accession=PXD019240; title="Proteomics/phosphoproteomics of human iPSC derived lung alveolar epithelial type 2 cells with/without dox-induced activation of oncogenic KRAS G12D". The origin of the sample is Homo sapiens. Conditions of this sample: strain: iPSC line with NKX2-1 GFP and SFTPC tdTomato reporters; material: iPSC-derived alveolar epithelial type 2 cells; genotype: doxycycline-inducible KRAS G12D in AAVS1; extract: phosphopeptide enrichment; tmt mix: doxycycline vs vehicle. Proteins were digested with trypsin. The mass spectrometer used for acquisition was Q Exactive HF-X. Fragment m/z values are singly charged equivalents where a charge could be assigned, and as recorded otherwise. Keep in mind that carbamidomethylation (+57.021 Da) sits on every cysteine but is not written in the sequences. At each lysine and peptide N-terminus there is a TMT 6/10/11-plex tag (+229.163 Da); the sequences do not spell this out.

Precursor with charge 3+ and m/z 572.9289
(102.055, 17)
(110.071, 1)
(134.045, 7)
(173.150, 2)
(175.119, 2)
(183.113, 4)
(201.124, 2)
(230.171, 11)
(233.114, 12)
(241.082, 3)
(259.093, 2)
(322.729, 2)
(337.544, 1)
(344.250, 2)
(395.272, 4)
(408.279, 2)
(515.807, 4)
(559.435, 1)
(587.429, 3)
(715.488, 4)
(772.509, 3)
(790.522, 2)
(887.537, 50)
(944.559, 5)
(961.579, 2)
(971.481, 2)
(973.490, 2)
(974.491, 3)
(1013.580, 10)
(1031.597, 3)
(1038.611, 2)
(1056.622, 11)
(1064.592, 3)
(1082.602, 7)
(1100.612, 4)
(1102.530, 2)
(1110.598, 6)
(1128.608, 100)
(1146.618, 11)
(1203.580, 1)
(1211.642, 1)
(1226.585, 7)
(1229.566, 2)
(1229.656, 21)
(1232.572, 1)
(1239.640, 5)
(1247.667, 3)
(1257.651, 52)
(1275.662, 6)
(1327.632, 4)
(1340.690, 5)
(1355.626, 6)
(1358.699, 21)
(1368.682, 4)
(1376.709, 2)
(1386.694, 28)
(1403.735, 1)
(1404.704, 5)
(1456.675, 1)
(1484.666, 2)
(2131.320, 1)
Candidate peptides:
#1 KGAGDGS(+79.97)DEEVD - 0.99
Chemical formula: C61[13C]8H112N15[15N]2O31P
Matched intensity: 66%
Backbone bonds with an ion: 10 of 11
Protein match: Myosin-9 (MYH9, P35579)
Location: 1937-1948
Protein's organism: Homo sapiens
Neutral mass: 1715.765 Da
Specificity: one end was not made by the enzyme
Residues whose order the peaks leave open: S7-D8
Interpreted peaks: 102.055: immonium E | 134.045: y(1) | 230.171: cleaved tag | 233.114: y(2) | 241.082: int. EE-18 | 259.093: int. EE | 322.729: b(2)^2 | 559.435: a(1) | 587.429: b(1) | 715.488: b(3) | 772.509: b(4) | 887.537: b(5) | 944.559: b(6) | 1013.580: b(7)-98 | 1128.608: b(8)-98 | 1226.585: b(8) | 1257.651: b(9)-98 | 1327.632: a(9) | 1355.626: b(9) | 1386.694: b(10)-98 | 1456.675: a(10) | 1484.666: b(10)